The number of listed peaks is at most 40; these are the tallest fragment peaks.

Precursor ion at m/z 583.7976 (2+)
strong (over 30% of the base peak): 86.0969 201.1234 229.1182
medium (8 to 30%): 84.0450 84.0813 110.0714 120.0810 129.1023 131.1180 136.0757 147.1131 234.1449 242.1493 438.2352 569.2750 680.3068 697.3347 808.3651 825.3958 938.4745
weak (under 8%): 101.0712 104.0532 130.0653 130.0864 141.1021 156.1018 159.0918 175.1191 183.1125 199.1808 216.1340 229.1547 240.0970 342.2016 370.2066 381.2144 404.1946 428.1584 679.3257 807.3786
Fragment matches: {"y1 +K": 147.11, "y2 +S": 234.14, "y3 +F": 381.21, "y4 +G": 438.24, "y5 +M": 569.28, "y6 +Q": 697.33, "y7 +Q": 825.40, "y8 +L": 938.47, "b2 +DI": 229.12, "b3 +L": 342.20, "y1-H2O": 129.10, "y1-NH3": 130.09, "y2-H2O": 216.13, "y6-H2O": 679.33, "y6-NH3": 680.31, "y7-H2O": 807.38, "y7-NH3": 808.37, "y7-H2O²⁺": 404.19, "a2": 201.12, "int(LQ)": 242.15, "int(LQQ)": 370.21, "Q-NH3 immonium": 84.05, "K-NH3 immonium": 84.08, "L/I immonium": 86.10, "Q immonium": 101.07, "M immonium": 104.05, "F immonium": 120.08}
Sequence: DILQQMGFSK
Conf.: 99%
Other possibilities: nothing close
Modified residues: none; Monoisotopic mass: 1165.5801 Da; Precursor error: +0.4 ppm; Intensity explained: 86%; Cleavages seen: 8 of 9; Protein match: UBA domain-containing protein (DPMN_011026, A0A9D4MZT0); Precursor neutral mass: 1165.581 Da; Residues the ladder does not order: D1-I2

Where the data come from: Organism: Dreissena polymorpha. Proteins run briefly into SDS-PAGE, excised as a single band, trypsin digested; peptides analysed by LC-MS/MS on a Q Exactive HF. The protein sample was treated with trypsin for digestion.